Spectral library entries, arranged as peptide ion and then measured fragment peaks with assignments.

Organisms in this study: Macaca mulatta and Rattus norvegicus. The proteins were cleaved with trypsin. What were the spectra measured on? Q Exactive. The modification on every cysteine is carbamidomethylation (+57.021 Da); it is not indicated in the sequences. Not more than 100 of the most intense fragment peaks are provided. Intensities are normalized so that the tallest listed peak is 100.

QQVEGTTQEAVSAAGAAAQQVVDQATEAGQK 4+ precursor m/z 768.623
pico m/z 212.102, int. 17 internal TQ-H2O
pico m/z 226.117, int. 7
pico m/z 227.102, int. 13
pico m/z 230.113, int. 12 internal TQ
pico m/z 239.113, int. 8 b2-H2O
pico m/z 240.097, int. 24 b2-NH3
pico m/z 240.133, int. 19
pico m/z 241.079, int. 8
pico m/z 243.142, int. 7
pico m/z 257.123, int. 21 b2
pico m/z 258.107, int. 21 internal QE
pico m/z 271.139, int. 24 internal AAQ
pico m/z 297.154, int. 7
pico m/z 311.132, int. 10
pico m/z 311.169, int. 12
pico m/z 328.159, int. 11 internal AQQ
pico m/z 332.190, int. 24 y3
pico m/z 338.179, int. 9 b3-H2O
pico m/z 339.165, int. 27 b3-NH3
pico m/z 340.156, int. 10
pico m/z 342.174, int. 14 internal AAAQ
pico m/z 354.667, int. 11
pico m/z 356.192, int. 16 b3
pico m/z 358.166, int. 7
pico m/z 359.162, int. 14
pico m/z 363.673, int. 12
pico m/z 382.169, int. 7
pico m/z 399.197, int. 11 internal AAQQ
pico m/z 403.228, int. 35 y4
pico m/z 411.198, int. 14
pico m/z 427.702, int. 14
pico m/z 429.206, int. 11
pico m/z 436.708, int. 9
pico m/z 467.221, int. 8 b4-H2O
pico m/z 468.206, int. 8 b4-NH3
pico m/z 470.233, int. 10
pico m/z 482.236, int. 9
pico m/z 485.232, int. 9 b4
pico m/z 492.222, int. 22
pico m/z 498.262, int. 7
pico m/z 500.241, int. 7
pico m/z 501.228, int. 56
pico m/z 527.740, int. 10
pico m/z 528.240, int. 11
pico m/z 532.271, int. 19 y5
pico m/z 536.747, int. 39
pico m/z 586.282, int. 15
pico m/z 598.288, int. 13
pico m/z 620.791, int. 14
pico m/z 625.290, int. 15 b6-H2O
pico m/z 628.303, int. 7
pico m/z 633.318, int. 46 y6
pico m/z 643.299, int. 23 b6
pico m/z 656.309, int. 10
pico m/z 692.338, int. 7 y13-H2O²⁺
pico m/z 697.358, int. 8
pico m/z 704.354, int. 37 y7
pico m/z 708.322, int. 10
pico m/z 709.319, int. 12
pico m/z 725.351, int. 9
pico m/z 726.336, int. 16 b7-H2O
pico m/z 744.352, int. 14 b7
pico m/z 756.353, int. 9
pico m/z 794.439, int. 27
pico m/z 794.939, int. 33
pico m/z 803.466, int. 8
pico m/z 814.395, int. 7 y8-H2O
pico m/z 815.387, int. 17 y8-NH3
pico m/z 816.375, int. 9
pico m/z 832.412, int. 28 y8
pico m/z 837.385, int. 7
pico m/z 854.387, int. 30
pico m/z 862.454, int. 9
pico m/z 872.410, int. 22 b8
pico m/z 888.973, int. 12
pico m/z 930.414, int. 8 y9-NH3
pico m/z 939.502, int. 10
pico m/z 947.439, int. 85 y9
pico m/z 983.448, int. 11 b9-H2O
pico m/z 984.412, int. 11
pico m/z 1001.447, int. 16 b9
pico m/z 1029.485, int. 8 y10-NH3
pico m/z 1031.577, int. 8
pico m/z 1032.563, int. 7
pico m/z 1037.450, int. 7
pico m/z 1046.507, int. 100 y10
pico m/z 1054.475, int. 18 b10-H2O
pico m/z 1072.488, int. 39 b10
pico m/z 1080.480, int. 26
pico m/z 1130.644, int. 15
pico m/z 1145.576, int. 50 y11
pico m/z 1171.553, int. 8 b11
pico m/z 1194.575, int. 9
pico m/z 1256.610, int. 19 y12-NH3
pico m/z 1273.632, int. 29 y12
pico m/z 1384.670, int. 11 y13-NH3
pico m/z 1401.690, int. 15 y13
pico m/z 1472.743, int. 16
pico m/z 1473.721, int. 10
pico m/z 1588.849, int. 7
Conf.: 90%

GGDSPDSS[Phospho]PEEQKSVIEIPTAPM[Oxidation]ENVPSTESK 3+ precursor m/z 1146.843
pico m/z 240.133, int. 4
pico m/z 243.133, int. 8 internal IE
pico m/z 245.094, int. 5 internal PM[Oxidation]
pico m/z 252.133, int. 14 internal PTA-H2O
pico m/z 267.046, int. 3
pico m/z 270.145, int. 8 internal PTA
pico m/z 272.087, int. 3
pico m/z 274.092, int. 4
pico m/z 300.119, int. 7 internal DSP
pico m/z 317.109, int. 11 b4
pico m/z 356.144, int. 4 internal PEE
pico m/z 356.217, int. 3 internal IEI
pico m/z 363.187, int. 3 y3
pico m/z 374.136, int. 4 internal PM[Oxidation]E
pico m/z 428.286, int. 3 internal KSVI
pico m/z 429.232, int. 5 internal SVIE
pico m/z 464.234, int. 4 y4
pico m/z 488.180, int. 4 internal PM[Oxidation]EN
pico m/z 523.249, int. 4
pico m/z 529.189, int. 10 b6
pico m/z 551.264, int. 5 y5
pico m/z 557.329, int. 4
pico m/z 559.249, int. 4
pico m/z 570.217, int. 4
pico m/z 585.784, int. 4 y11-CH4SO²⁺
pico m/z 587.248, int. 14 internal PM[Oxidation]ENV
pico m/z 598.208, int. 3 b7-H2O
pico m/z 612.295, int. 4 internal PEEQK
pico m/z 616.221, int. 3 b7
pico m/z 617.783, int. 25 y11²⁺
pico m/z 630.305, int. 6 y6-H2O
pico m/z 643.270, int. 3
pico m/z 648.318, int. 92 y6
pico m/z 653.303, int. 9 y12²⁺
pico m/z 667.230, int. 8
pico m/z 670.414, int. 5
pico m/z 685.245, int. 4 b8-H3PO4
pico m/z 720.352, int. 4 y14-CH4SO²⁺
pico m/z 724.303, int. 4
pico m/z 733.313, int. 3
pico m/z 747.388, int. 9 y7
pico m/z 752.352, int. 40 y14²⁺
pico m/z 753.840, int. 3
pico m/z 757.319, int. 5
pico m/z 792.382, int. 5
pico m/z 808.894, int. 5 y15²⁺
pico m/z 828.389, int. 4
pico m/z 838.375, int. 4
pico m/z 839.359, int. 5
pico m/z 844.866, int. 4
pico m/z 845.371, int. 6
pico m/z 853.876, int. 10
pico m/z 856.385, int. 19
pico m/z 861.427, int. 8 y8
pico m/z 902.863, int. 3 b17-H2O²⁺
pico m/z 910.413, int. 4
pico m/z 911.474, int. 4
pico m/z 912.376, int. 4
pico m/z 990.471, int. 10 y9
pico m/z 1022.362, int. 5
pico m/z 1040.511, int. 4
pico m/z 1137.511, int. 4 y10
pico m/z 1138.538, int. 3
pico m/z 1150.427, int. 3
pico m/z 1153.613, int. 9
pico m/z 1154.596, int. 5
pico m/z 1170.562, int. 30 y11-CH4SO
pico m/z 1172.557, int. 3
pico m/z 1216.547, int. 3 y11-H2O
pico m/z 1217.539, int. 4 y11-NH3
pico m/z 1234.560, int. 67 y11
pico m/z 1241.591, int. 6
pico m/z 1266.426, int. 4 b12
pico m/z 1305.598, int. 12 y12
pico m/z 1320.613, int. 3
pico m/z 1342.643, int. 3 y13-CH4SO
pico m/z 1377.585, int. 4
pico m/z 1394.523, int. 3 b13
pico m/z 1406.649, int. 9 y13
pico m/z 1422.704, int. 5
pico m/z 1439.702, int. 36 y14-CH4SO
pico m/z 1464.609, int. 3
pico m/z 1465.623, int. 3
pico m/z 1485.685, int. 8 y14-H2O
pico m/z 1487.665, int. 5
pico m/z 1503.697, int. 100 y14
pico m/z 1580.625, int. 4 b15
pico m/z 1616.766, int. 6 y15
pico m/z 1619.716, int. 3
pico m/z 1693.697, int. 3 b16
pico m/z 1706.742, int. 5
pico m/z 1745.827, int. 4 y16
pico m/z 1746.806, int. 3
pico m/z 1802.822, int. 3
pico m/z 1819.837, int. 10
pico m/z 1822.751, int. 5 b17
pico m/z 1837.843, int. 5 b18-H3PO4
pico m/z 1838.862, int. 6 b18-H3PO4 M+1
pico m/z 1918.817, int. 3
pico m/z 1935.821, int. 14 b18
Conf.: 85%
Also possible: GGDSPDSSPEEQKS[Phospho]VIEIPTAPM[Oxidation]ENVPSTESK - 15%

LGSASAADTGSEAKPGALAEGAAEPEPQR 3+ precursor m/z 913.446
pico m/z 198.086, int. 3
pico m/z 200.139, int. 9 internal AK
pico m/z 226.118, int. 9 internal PQ
pico m/z 230.113, int. 5 internal ASA
pico m/z 240.133, int. 17 b3-H2O
pico m/z 258.109, int. 3 internal AAD
pico m/z 258.144, int. 12 b3
pico m/z 283.175, int. 7 internal KPG
pico m/z 284.157, int. 3
pico m/z 285.119, int. 4
pico m/z 299.133, int. 4
pico m/z 301.152, int. 3 internal ASAA
pico m/z 301.186, int. 4 a4
pico m/z 311.139, int. 3
pico m/z 311.171, int. 17 b4-H2O
pico m/z 311.206, int. 3
pico m/z 327.128, int. 3
pico m/z 327.202, int. 3
pico m/z 328.163, int. 2
pico m/z 329.181, int. 4 b4
pico m/z 338.145, int. 4
pico m/z 339.202, int. 10 internal PGAL
pico m/z 345.138, int. 7 internal SAAD
pico m/z 356.156, int. 9
pico m/z 363.163, int. 5
pico m/z 374.166, int. 2
pico m/z 380.192, int. 9
pico m/z 383.203, int. 5 y3-NH3
pico m/z 398.203, int. 10 b5-H2O
pico m/z 400.229, int. 24 y3
pico m/z 410.239, int. 3 internal PGALA
pico m/z 416.212, int. 3 b5
pico m/z 424.221, int. 3
pico m/z 428.176, int. 4
pico m/z 441.244, int. 3
pico m/z 445.201, int. 3
pico m/z 446.187, int. 3
pico m/z 451.229, int. 4
pico m/z 469.239, int. 13 b6-H2O
pico m/z 487.250, int. 3 b6
pico m/z 540.279, int. 8 b7-H2O
pico m/z 543.201, int. 4
pico m/z 558.288, int. 4 b7
pico m/z 561.214, int. 10
pico m/z 567.295, int. 4
pico m/z 574.283, int. 4
pico m/z 604.260, int. 3
pico m/z 609.293, int. 3 y5-NH3
pico m/z 626.323, int. 65 y5
pico m/z 632.249, int. 5
pico m/z 673.314, int. 4 b8
pico m/z 737.378, int. 3
pico m/z 738.354, int. 4
pico m/z 746.873, int. 4 y15²⁺
pico m/z 755.367, int. 13 y6
pico m/z 790.330, int. 3
pico m/z 810.915, int. 8 y16²⁺
pico m/z 813.374, int. 3 b10-H2O
pico m/z 826.400, int. 25 y7
pico m/z 831.381, int. 3 b10
pico m/z 877.395, int. 3
pico m/z 897.440, int. 11 y8
pico m/z 919.505, int. 10
pico m/z 954.457, int. 44 y9
pico m/z 982.993, int. 5 y20²⁺
pico m/z 983.488, int. 11 b23-H2O²⁺
pico m/z 1033.515, int. 9 y21²⁺
pico m/z 1065.486, int. 3 y10-H2O
pico m/z 1083.506, int. 27 y10
pico m/z 1091.025, int. 12 y22²⁺
pico m/z 1118.517, int. 3
pico m/z 1126.545, int. 16 y23²⁺
pico m/z 1153.556, int. 3 y24-NH3²⁺
pico m/z 1154.545, int. 27 y11
pico m/z 1162.068, int. 3 y24²⁺
pico m/z 1162.561, int. 14
pico m/z 1205.578, int. 13 y25²⁺
pico m/z 1206.061, int. 14
pico m/z 1267.624, int. 9 y12
pico m/z 1298.614, int. 3
pico m/z 1339.660, int. 4
pico m/z 1475.720, int. 3 y15-NH3
pico m/z 1492.732, int. 100 y15
pico m/z 1620.821, int. 5 y16
pico m/z 1691.858, int. 3 y17
Conf.: 99%

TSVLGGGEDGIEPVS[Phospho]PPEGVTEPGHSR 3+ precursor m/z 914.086
pico m/z 189.086, int. 29 b2
pico m/z 195.111, int. 6 internal PP
pico m/z 199.107, int. 7 internal EP-CO
pico m/z 200.138, int. 8
pico m/z 201.085, int. 7
pico m/z 204.085, int. 22
pico m/z 213.085, int. 11 internal TE-H2O
pico m/z 213.159, int. 6 internal VL
pico m/z 224.102, int. 16
pico m/z 225.121, int. 7
pico m/z 226.116, int. 21
pico m/z 226.154, int. 7
pico m/z 227.101, int. 23 internal EP
pico m/z 231.096, int. 10 internal TE
pico m/z 238.117, int. 5
pico m/z 240.132, int. 20 internal GVT-H2O
pico m/z 241.080, int. 6
pico m/z 242.112, int. 5
pico m/z 242.147, int. 16
pico m/z 244.090, int. 8 internal GGE
pico m/z 244.163, int. 7
pico m/z 245.074, int. 8 internal ED
pico m/z 250.117, int. 7
pico m/z 258.143, int. 8 internal GVT
pico m/z 264.132, int. 21
pico m/z 266.148, int. 10
pico m/z 270.111, int. 6
pico m/z 270.143, int. 96 b3-H2O
pico m/z 274.091, int. 5
pico m/z 286.138, int. 6 internal DGI
pico m/z 288.153, int. 48 b3
pico m/z 296.122, int. 7
pico m/z 297.121, int. 5
pico m/z 297.152, int. 7
pico m/z 298.100, int. 7
pico m/z 298.137, int. 7
pico m/z 312.047, int. 8
pico m/z 317.215, int. 16
pico m/z 326.169, int. 6 internal EPV
pico m/z 327.129, int. 5
pico m/z 354.172, int. 6
pico m/z 357.173, int. 7
pico m/z 370.122, int. 6
pico m/z 387.184, int. 7 internal EGVT
pico m/z 401.237, int. 10 b4
pico m/z 418.129, int. 7
pico m/z 420.715, int. 7
pico m/z 428.033, int. 11
pico m/z 430.302, int. 5
pico m/z 496.755, int. 5
pico m/z 512.227, int. 7
pico m/z 525.228, int. 6
pico m/z 553.280, int. 100 y5
pico m/z 557.249, int. 19
pico m/z 568.233, int. 6
pico m/z 582.299, int. 6
pico m/z 583.282, int. 18 y11²⁺
pico m/z 631.804, int. 59 y12²⁺
pico m/z 666.315, int. 26 y13-H3PO4²⁺
pico m/z 671.332, int. 9
pico m/z 674.359, int. 10
pico m/z 682.322, int. 10 y6
pico m/z 697.284, int. 6
pico m/z 749.366, int. 8
pico m/z 755.363, int. 8
pico m/z 764.372, int. 33 y15-H3PO4²⁺
pico m/z 783.365, int. 37 y7
pico m/z 784.391, int. 7
pico m/z 786.389, int. 8
pico m/z 791.402, int. 6
pico m/z 791.901, int. 8
pico m/z 800.379, int. 6
pico m/z 802.424, int. 17
pico m/z 813.370, int. 20 y15²⁺
pico m/z 819.380, int. 6
pico m/z 820.394, int. 10
pico m/z 840.416, int. 23
pico m/z 844.400, int. 7
pico m/z 865.383, int. 6
pico m/z 872.474, int. 10
pico m/z 882.430, int. 8 y8
pico m/z 911.432, int. 9
pico m/z 916.510, int. 18
pico m/z 939.459, int. 34 y9
pico m/z 980.428, int. 7
pico m/z 1068.501, int. 8 y10
pico m/z 1069.500, int. 8 y10 M+1
pico m/z 1121.522, int. 8 y23-H3PO4²⁺
pico m/z 1122.014, int. 17 y23-H3PO4²⁺ M+1
pico m/z 1165.547, int. 36 y11
pico m/z 1170.518, int. 10
pico m/z 1203.632, int. 21
pico m/z 1262.605, int. 50 y12
pico m/z 1332.683, int. 9
pico m/z 1348.661, int. 8
pico m/z 1527.751, int. 53 y15-H3PO4
pico m/z 1528.731, int. 45
pico m/z 1586.770, int. 19
pico m/z 1587.819, int. 13
pico m/z 1625.722, int. 9 y15
Conf.: 99%

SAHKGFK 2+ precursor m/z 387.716
pico m/z 56.050, int. 2
pico m/z 60.045, int. 15 a1
pico m/z 70.066, int. 12
pico m/z 72.081, int. 15
pico m/z 74.060, int. 4
pico m/z 84.045, int. 10
pico m/z 84.081, int. 79 Imm-K-NH3
pico m/z 86.097, int. 33
pico m/z 87.055, int. 7
pico m/z 89.060, int. 7
pico m/z 91.057, int. 3
pico m/z 97.065, int. 2
pico m/z 101.107, int. 7 Imm-K
pico m/z 102.055, int. 6
pico m/z 104.053, int. 2
pico m/z 110.064, int. 3
pico m/z 110.071, int. 65 Imm-H
pico m/z 120.080, int. 7 Imm-F
pico m/z 129.102, int. 100 y1-H2O
pico m/z 130.086, int. 27 y1-NH3
pico m/z 131.081, int. 65 a2
pico m/z 133.085, int. 4
pico m/z 137.008, int. 6
pico m/z 138.066, int. 3
pico m/z 147.112, int. 43 y1
pico m/z 156.075, int. 2
pico m/z 157.082, int. 7
pico m/z 157.132, int. 3
pico m/z 159.076, int. 20 b2
pico m/z 171.098, int. 3
pico m/z 173.128, int. 10
pico m/z 175.118, int. 7
pico m/z 177.111, int. 3
pico m/z 203.139, int. 2
pico m/z 209.102, int. 3 internal AH
pico m/z 244.164, int. 11
pico m/z 248.149, int. 4
pico m/z 253.000, int. 2
pico m/z 253.103, int. 3
pico m/z 253.140, int. 4
pico m/z 260.196, int. 3
pico m/z 266.160, int. 27 internal HK
pico m/z 278.123, int. 19 b3-H2O
pico m/z 285.009, int. 7
pico m/z 294.180, int. 7 y2
pico m/z 296.135, int. 22 b3
pico m/z 297.135, int. 2
pico m/z 299.675, int. 37
pico m/z 300.666, int. 2
pico m/z 308.680, int. 50 y5²⁺
pico m/z 335.193, int. 12
pico m/z 344.199, int. 17 y6²⁺
pico m/z 351.202, int. 30 y3
pico m/z 352.200, int. 8
pico m/z 355.068, int. 25
pico m/z 361.189, int. 7
pico m/z 378.709, int. 18 precursor-H2O²⁺
pico m/z 424.228, int. 9 b4
pico m/z 442.253, int. 3
pico m/z 461.283, int. 11 y4-H2O
pico m/z 470.248, int. 10 internal HKGF
pico m/z 479.293, int. 24 y4
pico m/z 481.250, int. 8 b5
pico m/z 488.260, int. 9
pico m/z 598.344, int. 9
pico m/z 600.322, int. 7 a6
pico m/z 616.352, int. 25 y5
pico m/z 628.316, int. 10 b6
pico m/z 646.324, int. 4
Conf.: 99%